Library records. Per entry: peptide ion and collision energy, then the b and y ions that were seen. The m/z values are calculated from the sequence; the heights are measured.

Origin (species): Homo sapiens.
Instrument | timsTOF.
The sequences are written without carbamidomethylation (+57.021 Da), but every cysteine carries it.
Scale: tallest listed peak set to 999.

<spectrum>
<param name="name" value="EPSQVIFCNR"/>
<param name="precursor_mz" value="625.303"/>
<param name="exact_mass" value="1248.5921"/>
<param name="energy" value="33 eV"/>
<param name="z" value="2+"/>
<productMz>289.162 442.193 449.193 541.262 596.261 709.345 808.413 936.472 1023.504</productMz>
<intensity>523 331 168 668 993 999 552 360 598</intensity>
<label>"y2" "b4" "y3" "b5" "y4" "y5" "y6" "y7" "y8"</label>
</spectrum>

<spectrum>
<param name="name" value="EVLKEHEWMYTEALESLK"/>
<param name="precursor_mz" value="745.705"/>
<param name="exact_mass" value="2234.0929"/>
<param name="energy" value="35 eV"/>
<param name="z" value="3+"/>
<productMz>347.229 433.224 445.745 476.271 526.264 589.356 591.784 592.797 599.340 660.393 673.316 685.837 723.840 736.399 788.361 789.435 823.880 865.441 880.422 890.483 947.456 988.459 1003.998 1051.521 1053.532 1053.546</productMz>
<intensity>472 650 539 55 711 429 662 607 331 552 490 650 411 343 502 999 466 264 202 656 362 343 337 435 490 337</intensity>
<label>"y3" "b7²⁺" "y8²⁺" "y4" "b8²⁺" "y5" "b9²⁺" "y10²⁺" "b5" "y6" "b10²⁺" "y11²⁺" "b11²⁺" "b6" "b12²⁺" "y7" "b13²⁺" "b7" "b14²⁺" "y8" "y15²⁺" "b16²⁺" "y16²⁺" "b8" "y17²⁺" "y9"</label>
</spectrum>

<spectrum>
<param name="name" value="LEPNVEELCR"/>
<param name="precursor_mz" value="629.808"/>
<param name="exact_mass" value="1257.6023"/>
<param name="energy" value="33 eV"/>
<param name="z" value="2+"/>
<productMz>243.134 340.187 448.234 454.230 577.276 706.319 805.387 919.430 1016.483</productMz>
<intensity>577 768 717 999 666 743 320 589 730</intensity>
<label>"b2" "b3" "y3" "b4" "y4" "y5" "y6" "y7" "y8"</label>
</spectrum>

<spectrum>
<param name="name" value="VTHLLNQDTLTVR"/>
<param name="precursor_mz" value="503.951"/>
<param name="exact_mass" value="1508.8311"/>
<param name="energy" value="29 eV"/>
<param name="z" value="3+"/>
<productMz>338.182 339.700 375.235 403.730 451.266 488.319 564.350 589.367 678.393 704.394 806.452</productMz>
<intensity>49 604 335 505 307 999 263 472 302 533 181</intensity>
<label>"b3" "b6²⁺" "y3" "b7²⁺" "b4" "y4" "b5" "y5" "b6" "y6" "b7"</label>
</spectrum>

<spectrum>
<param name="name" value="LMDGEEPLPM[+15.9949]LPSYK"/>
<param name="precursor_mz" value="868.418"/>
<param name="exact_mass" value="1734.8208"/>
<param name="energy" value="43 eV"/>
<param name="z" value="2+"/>
<productMz>310.176 360.159 494.261 546.223 607.345 851.433 885.402 1061.570</productMz>
<intensity>999 486 715 678 770 358 623 578</intensity>
<label>"y2" "b3" "y4" "b5" "y5" "y7" "b8" "y9"</label>
</spectrum>

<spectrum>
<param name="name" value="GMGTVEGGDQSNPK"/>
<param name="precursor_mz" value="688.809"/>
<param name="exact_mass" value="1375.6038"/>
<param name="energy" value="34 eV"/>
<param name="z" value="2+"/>
<productMz>244.166 246.091 347.138 358.208 445.241 446.207 573.299 575.249 632.271 688.326 689.292 745.348 802.369 804.319 931.412 932.378 1030.480 1131.528 1133.453 1188.549</productMz>
<intensity>218 90 241 235 418 180 308 302 165 105 203 421 624 197 999 232 346 192 212 346</intensity>
<label>"y2" "b3" "b4" "y3" "y4" "b5" "y5" "b6" "b7" "y6" "b8" "y7" "y8" "b9" "y9" "b10" "y10" "y11" "b12" "y12"</label>
</spectrum>

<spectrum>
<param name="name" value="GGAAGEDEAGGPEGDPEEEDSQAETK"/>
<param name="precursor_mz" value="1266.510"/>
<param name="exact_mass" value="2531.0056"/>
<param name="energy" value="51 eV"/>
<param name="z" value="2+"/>
<productMz>448.240 558.215 687.258 758.295 815.317 1262.538</productMz>
<intensity>999 398 490 231 546 620</intensity>
<label>"y4" "b7" "b8" "b9" "b10" "y11"</label>
</spectrum>